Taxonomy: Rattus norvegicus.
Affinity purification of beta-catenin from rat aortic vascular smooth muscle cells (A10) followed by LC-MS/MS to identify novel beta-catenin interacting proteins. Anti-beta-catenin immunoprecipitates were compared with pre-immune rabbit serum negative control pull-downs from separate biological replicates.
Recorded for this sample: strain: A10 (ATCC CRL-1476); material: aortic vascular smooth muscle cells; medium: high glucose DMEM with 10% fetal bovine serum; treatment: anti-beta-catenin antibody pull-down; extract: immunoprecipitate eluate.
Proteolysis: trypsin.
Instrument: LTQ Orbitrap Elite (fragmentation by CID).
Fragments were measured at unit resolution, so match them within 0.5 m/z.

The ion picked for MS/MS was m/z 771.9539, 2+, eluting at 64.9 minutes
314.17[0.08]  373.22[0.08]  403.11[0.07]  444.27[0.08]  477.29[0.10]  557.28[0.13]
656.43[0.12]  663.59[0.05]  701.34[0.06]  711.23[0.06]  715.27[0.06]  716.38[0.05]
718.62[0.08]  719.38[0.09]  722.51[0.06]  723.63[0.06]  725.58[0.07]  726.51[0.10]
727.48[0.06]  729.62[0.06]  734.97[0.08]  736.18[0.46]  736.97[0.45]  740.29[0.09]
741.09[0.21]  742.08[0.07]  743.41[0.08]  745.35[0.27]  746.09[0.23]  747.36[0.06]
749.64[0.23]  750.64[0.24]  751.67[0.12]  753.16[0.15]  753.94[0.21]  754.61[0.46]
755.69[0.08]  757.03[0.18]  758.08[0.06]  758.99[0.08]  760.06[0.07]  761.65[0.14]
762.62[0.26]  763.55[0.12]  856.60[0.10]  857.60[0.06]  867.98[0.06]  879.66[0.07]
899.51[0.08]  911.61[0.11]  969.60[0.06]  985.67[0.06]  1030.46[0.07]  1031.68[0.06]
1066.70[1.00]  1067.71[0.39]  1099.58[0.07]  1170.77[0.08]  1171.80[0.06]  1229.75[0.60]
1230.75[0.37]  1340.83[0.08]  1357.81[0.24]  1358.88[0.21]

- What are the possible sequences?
  [Carbamidomethyl]-KQYPISLVLAPTR
Assignment confidence: 0.85

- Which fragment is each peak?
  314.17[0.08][b2]  373.22[0.08][y3]  403.11[0.07][?]  444.27[0.08][y4]  477.29[0.10][b3]  557.28[0.13][b4-NH3 or y5]
656.43[0.12][y6]  663.59[0.05][?]  701.34[0.06][?]  711.23[0.06][?]  715.27[0.06][?]  716.38[0.05][?]
718.62[0.08][?]  719.38[0.09][?]  722.51[0.06][?]  723.63[0.06][?]  725.58[0.07][?]  726.51[0.10][?]
727.48[0.06][?]  729.62[0.06][?]  734.97[0.08][?]  736.18[0.46][?]  736.97[0.45][?]  740.29[0.09][?]
741.09[0.21][?]  742.08[0.07][?]  743.41[0.08][?]  745.35[0.27][?]  746.09[0.23][?]  747.36[0.06][?]
749.64[0.23][?]  750.64[0.24][?]  751.67[0.12][?]  753.16[0.15][?]  753.94[0.21][?]  754.61[0.46][?]
755.69[0.08][?]  757.03[0.18][?]  758.08[0.06][?]  758.99[0.08][?]  760.06[0.07][?]  761.65[0.14][?]
762.62[0.26][?]  763.55[0.12][?]  856.60[0.10][y8]  857.60[0.06][y8 isotope]  867.98[0.06][?]  879.66[0.07][?]
899.51[0.08][?]  911.61[0.11][?]  969.60[0.06][?]  985.67[0.06][?]  1030.46[0.07][?]  1031.68[0.06][?]
1066.70[1.00][y10]  1067.71[0.39][y10 isotope]  1099.58[0.07][b9]  1170.77[0.08][b10]  1171.80[0.06][b10 isotope]  1229.75[0.60][y11]
1230.75[0.37][y11 isotope]  1340.83[0.08][?]  1357.81[0.24][y12]  1358.88[0.21][y12 isotope]

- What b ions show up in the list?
  b2, b3, b9 and b10.

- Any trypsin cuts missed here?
  Yes, 1: after K1.